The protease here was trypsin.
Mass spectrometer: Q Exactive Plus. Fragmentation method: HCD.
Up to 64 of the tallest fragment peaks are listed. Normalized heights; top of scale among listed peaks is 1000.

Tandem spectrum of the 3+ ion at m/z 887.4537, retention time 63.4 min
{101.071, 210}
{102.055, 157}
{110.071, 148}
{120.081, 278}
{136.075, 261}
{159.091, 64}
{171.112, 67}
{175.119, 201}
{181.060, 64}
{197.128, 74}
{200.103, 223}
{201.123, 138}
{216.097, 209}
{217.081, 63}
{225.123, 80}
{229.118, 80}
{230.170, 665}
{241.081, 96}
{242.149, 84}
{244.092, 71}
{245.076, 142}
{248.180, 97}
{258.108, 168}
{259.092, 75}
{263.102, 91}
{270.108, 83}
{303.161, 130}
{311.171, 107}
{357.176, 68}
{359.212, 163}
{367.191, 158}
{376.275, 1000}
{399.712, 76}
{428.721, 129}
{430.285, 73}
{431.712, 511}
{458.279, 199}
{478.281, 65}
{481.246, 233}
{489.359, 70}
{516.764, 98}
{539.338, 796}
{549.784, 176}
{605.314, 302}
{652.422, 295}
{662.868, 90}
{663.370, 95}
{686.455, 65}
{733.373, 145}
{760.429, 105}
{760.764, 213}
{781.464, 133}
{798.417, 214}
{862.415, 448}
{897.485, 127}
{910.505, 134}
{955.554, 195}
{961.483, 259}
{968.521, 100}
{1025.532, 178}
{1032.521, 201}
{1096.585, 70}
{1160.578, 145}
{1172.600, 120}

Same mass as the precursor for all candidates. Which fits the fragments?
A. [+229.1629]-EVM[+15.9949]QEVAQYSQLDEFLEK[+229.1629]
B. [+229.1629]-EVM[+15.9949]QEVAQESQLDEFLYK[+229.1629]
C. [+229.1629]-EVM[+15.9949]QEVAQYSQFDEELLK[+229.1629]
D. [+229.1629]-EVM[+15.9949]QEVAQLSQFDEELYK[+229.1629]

D, i.e. [+229.1629]-EVM[+15.9949]QEVAQLSQFDEELYK[+229.1629].

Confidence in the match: 99%
Fragment ions: Imm-Q (101.071), Imm-E (102.055), Imm-F (120.081), Imm-Y (136.075), VA internal (171.112), AQ internal (200.103), LS internal (201.123), SQ internal (216.097), DE-CO internal (217.081), EV internal (229.118), tag ion (230.170), EE-H2O internal (241.081), QL internal (242.149), DE internal (245.076), QE internal (258.108), EE internal (259.092), FD internal (263.102), QEV internal (357.176), b1 (359.212), y1 (376.275), a2 (430.285), b2 (458.279), y2 (539.338), b3 (605.314), y3 (652.422), b4 (733.373), y4 (781.464), b5-CH4SO (798.417), b5 (862.415), b6-CH4SO (897.485), y5 (910.505), b6 (961.483), b7-CH4SO (968.521), y6 (1025.532), b7 (1032.521), b8-CH4SO (1096.585), b8 (1160.578), y7 (1172.600)